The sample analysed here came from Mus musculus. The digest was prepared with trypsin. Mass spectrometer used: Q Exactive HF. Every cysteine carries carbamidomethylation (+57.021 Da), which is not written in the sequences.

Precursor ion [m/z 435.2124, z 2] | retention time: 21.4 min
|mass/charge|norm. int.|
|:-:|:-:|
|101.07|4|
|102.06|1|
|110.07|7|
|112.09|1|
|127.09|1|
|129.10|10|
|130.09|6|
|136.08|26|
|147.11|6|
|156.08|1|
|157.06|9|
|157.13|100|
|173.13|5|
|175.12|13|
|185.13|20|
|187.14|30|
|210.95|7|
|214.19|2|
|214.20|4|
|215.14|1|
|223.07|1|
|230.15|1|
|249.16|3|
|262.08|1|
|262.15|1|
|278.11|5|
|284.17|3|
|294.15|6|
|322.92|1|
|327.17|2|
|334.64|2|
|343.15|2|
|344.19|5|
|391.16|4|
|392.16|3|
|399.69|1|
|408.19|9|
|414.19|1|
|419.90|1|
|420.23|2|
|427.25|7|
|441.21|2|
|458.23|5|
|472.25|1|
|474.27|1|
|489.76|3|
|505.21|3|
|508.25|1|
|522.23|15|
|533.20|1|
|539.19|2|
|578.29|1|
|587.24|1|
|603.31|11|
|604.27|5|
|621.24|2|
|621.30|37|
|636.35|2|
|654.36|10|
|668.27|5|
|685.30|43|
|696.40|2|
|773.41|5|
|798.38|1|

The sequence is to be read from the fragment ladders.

Precursor m/z = 435.2124, charge = 2+, neutral mass = 868.410 Da.

y series (read from the C-terminus; start 19.018, water plus a proton):
y1 147.11: +128.09 = K
y2 294.15: +147.04 = M(+15.99)
y3 408.19: +114.04 = N
y4 522.23: +114.04 = N
y5 685.30: +163.07 = Y
y6 798.38: +113.08 = L/I
Remainder from the last y ion to MH+: 71.04 = A

So the match is AIYNNM(ox)K, and its mass works out to 868.411 Da. The mass differences alone cannot distinguish L from I.

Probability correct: 0.99
Peak identities:
129.10	y1-H2O
130.09	y1-NH3
136.08	imm. Y
147.11	y1
157.13	a2
185.13	b2
230.15	y2-CH4SO
262.08	int(NM(ox))
278.11	int(YN)
294.15	y2
334.64	y5-NH3^2
343.15	y5^2
344.19	y3-CH4SO
391.16	y3-NH3
392.16	int(YNN)
399.69	y6^2
408.19	y3
458.23	y4-CH4SO
505.21	y4-NH3
522.23	y4
539.19	int(YNNM(ox))
621.30	y5-CH4SO
668.27	y5-NH3
685.30	y5
798.38	y6